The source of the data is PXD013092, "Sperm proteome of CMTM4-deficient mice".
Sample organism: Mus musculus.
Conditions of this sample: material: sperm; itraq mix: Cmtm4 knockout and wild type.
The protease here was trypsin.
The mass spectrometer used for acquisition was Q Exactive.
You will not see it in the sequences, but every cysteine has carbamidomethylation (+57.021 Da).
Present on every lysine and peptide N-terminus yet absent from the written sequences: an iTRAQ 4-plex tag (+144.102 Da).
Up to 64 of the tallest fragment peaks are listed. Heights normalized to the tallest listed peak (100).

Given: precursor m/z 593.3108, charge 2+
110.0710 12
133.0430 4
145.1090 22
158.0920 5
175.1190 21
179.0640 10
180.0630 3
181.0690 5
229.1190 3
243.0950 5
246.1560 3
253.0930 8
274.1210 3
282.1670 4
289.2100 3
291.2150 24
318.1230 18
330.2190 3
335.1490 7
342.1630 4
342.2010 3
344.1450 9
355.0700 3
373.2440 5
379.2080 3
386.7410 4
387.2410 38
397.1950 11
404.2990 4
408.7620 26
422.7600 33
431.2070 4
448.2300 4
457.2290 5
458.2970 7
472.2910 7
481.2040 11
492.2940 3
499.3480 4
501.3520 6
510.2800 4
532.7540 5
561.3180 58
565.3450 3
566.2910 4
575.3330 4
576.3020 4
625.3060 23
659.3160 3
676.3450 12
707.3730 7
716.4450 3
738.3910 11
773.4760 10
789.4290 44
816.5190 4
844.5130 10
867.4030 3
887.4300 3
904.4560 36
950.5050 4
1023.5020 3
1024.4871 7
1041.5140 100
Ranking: {"HDLDLICR": "near certain"}
Modified residues: only the fixed ones; Monoisotopic mass: 1184.6094 Da; Cleavages seen: 7 of 7
Fragment annotation: 561.3180 [y4]; 789.4290 [y6]; 904.4560 [y7]; 625.3060 [b4]; 145.1090 [intact tag]; 175.1190 [y1]; 318.1230 [y2-NH3]; 676.3450 [y5]; 110.0710 [immonium H]; 397.1950 [b2]; 738.3910 [b5]; 344.1450 [DLD internal]; 335.1490 [y2]; 158.0920 [y1-NH3]; 457.2290 [DLDL internal]; 282.1670 [b1]; 448.2300 [y3]; 431.2070 [y3-NH3]; 133.0430 [immonium C(cam)]; 510.2800 [b3]; 887.4300 [y7-NH3]; 659.3160 [y5-NH3]; 342.2010 [LDL internal]